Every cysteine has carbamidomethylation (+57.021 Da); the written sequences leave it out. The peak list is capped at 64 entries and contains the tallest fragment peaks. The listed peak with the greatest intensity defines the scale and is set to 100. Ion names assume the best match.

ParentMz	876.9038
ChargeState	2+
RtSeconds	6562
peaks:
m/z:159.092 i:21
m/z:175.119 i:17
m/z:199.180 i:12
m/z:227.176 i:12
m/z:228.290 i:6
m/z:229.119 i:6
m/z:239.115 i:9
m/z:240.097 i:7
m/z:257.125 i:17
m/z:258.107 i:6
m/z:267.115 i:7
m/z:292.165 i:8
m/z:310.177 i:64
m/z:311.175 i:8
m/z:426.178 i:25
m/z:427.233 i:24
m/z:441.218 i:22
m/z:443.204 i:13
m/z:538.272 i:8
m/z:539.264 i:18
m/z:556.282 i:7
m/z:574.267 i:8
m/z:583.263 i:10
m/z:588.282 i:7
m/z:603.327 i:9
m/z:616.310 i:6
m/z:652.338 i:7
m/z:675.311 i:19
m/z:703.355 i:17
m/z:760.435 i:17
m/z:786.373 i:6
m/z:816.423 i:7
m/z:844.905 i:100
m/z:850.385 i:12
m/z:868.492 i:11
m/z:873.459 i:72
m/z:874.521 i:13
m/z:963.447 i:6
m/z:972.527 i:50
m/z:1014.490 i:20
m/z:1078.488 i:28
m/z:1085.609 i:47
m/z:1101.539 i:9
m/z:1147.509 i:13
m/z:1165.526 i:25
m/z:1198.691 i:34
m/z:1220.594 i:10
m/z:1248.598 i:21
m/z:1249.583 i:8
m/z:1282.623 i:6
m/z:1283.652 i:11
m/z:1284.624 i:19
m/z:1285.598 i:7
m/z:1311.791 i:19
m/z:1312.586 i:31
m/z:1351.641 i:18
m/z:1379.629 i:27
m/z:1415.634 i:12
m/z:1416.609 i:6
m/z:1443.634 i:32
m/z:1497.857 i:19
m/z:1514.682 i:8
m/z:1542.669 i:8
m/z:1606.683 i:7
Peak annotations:
310.18: y2 +YK
441.22: y3 +M
588.28: y4 +F
675.31: y5 +S
427.23: b3 +[Acetyl]-RLD
574.27: b4 +M[Oxidation]
850.39: b6 +FE
963.45: b7 +L
1078.49: b8 +D
1165.53: b9 +S
583.26: b9++
1312.59: b10 +F
1443.63: b11 +M
1606.68: b12 +Y
292.17: y2-H2O
443.20: y7-H2O++
1014.49: b8-CH4SO
1147.51: b9-H2O
1248.60: b10-CH4SO
1379.63: b11-CH4SO
1415.63: a11
844.91: prec-CH4SO++
First choice: [Acetyl]-RLDM[Oxidation]FELDSFMYK
Estimated confidence: tentative
Precursor neutral mass: 1751.793 Da

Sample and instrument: Sample source (organism): Bombyx mori. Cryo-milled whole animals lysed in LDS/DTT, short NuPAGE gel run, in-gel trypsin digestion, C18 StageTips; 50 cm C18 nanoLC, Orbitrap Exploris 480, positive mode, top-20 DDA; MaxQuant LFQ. Conditions of this sample: material: whole animal; time: pupa, day 3 post-pupation; stage: pupa. The protease here was trypsin. Peptides were fragmented with HCD and the spectra were recorded on Orbitrap Exploris 480.